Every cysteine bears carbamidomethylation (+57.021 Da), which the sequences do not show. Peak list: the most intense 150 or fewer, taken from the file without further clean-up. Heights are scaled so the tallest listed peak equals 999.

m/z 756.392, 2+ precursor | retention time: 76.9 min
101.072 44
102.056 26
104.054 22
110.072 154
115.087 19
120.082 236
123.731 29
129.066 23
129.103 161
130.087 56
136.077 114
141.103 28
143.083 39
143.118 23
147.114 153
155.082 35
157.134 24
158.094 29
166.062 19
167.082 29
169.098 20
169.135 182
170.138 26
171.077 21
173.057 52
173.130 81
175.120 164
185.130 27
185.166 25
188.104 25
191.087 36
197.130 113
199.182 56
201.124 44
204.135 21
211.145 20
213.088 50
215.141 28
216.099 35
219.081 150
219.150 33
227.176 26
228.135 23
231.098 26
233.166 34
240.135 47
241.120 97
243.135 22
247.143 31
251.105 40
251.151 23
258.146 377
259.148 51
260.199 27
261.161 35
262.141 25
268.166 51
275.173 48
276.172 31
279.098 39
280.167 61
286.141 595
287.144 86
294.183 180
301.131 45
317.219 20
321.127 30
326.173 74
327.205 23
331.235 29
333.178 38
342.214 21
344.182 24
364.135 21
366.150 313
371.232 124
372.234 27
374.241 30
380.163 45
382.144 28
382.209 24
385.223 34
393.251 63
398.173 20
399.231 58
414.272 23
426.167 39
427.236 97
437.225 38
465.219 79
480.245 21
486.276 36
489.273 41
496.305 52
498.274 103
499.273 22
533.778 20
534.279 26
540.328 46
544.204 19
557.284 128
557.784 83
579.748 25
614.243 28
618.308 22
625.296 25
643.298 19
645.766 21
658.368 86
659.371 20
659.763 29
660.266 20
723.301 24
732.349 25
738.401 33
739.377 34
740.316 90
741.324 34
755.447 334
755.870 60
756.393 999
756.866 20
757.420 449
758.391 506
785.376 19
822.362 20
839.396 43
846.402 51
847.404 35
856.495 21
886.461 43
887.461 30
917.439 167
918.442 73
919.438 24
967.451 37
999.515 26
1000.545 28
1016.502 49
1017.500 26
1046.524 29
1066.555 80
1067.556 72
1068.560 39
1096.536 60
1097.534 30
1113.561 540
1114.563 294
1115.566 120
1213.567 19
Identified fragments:
| m/z | ion |
|---|---|
| 147.114 | y(1)+ |
| 275.173 | y(2)+ |
| 374.241 | y(3)+ |
| 489.273 | y(4)+ |
| 618.308 | y(5)+ |
| 846.402 | y(7)+ |
| 917.439 | y(8)+ |
| 1016.502 | y(9)+ |
| 1113.561 | y(10)+ |
| 557.284 | y(10)++ |
| 173.057 | b(2)+ |
| 286.141 | b(3)+ |
| 399.231 | b(4)+ |
| 129.103 | y(1)-H2O+ |
| 130.087 | y(1)-NH3+ |
| 1096.536 | y(10)-NH3+ |
| 258.146 | a(3)+ |
| 371.232 | a(4)+ |
| 756.393 | p++ |
| 268.166 | int. PVA |
| 382.209 | int. PVAN |
| 625.296 | int. PVANNE |
| 101.072 | immonium Q |
| 102.056 | immonium E |
| 259.148 | a(3)+ 13C |
| 287.144 | b(3)+ 13C |
| 372.234 | a(4)+ 13C |
| 557.784 | y(10)++ 13C |
| 847.404 | y(7)+ 13C |
| 918.442 | y(8)+ 13C |
| 919.438 | y(8)+ 13C2 |
| 1017.500 | y(9)+ 13C |
| 1097.534 | y(10)-NH3+ 13C |
| 1114.563 | y(10)+ 13C |
| 1115.566 | y(10)+ 13C2 |
Candidate: N[Deamidated]GLIPVANNEDVQK (prob. 98%)
Modified residues: deamidation on N1 | Molecular formula: C64H106N18O24 | Explained intensity: 42% | Bond coverage: 11 of 13 | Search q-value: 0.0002 | Protein: Translocation protein SEC62 (SEC62, Q5AI21) | Residues: 76-89 | Measured neutral mass: 1510.769 Da | Order not fixed by the main ion series: N1-G2

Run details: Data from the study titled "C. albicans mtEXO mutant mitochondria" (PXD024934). Species: Candida albicans. Sample details: material: isolated mitochondria; extract: FASP trypsin digest. Protease used: trypsin. Instrument used: LTQ Orbitrap Elite. Fragmentation used: HCD.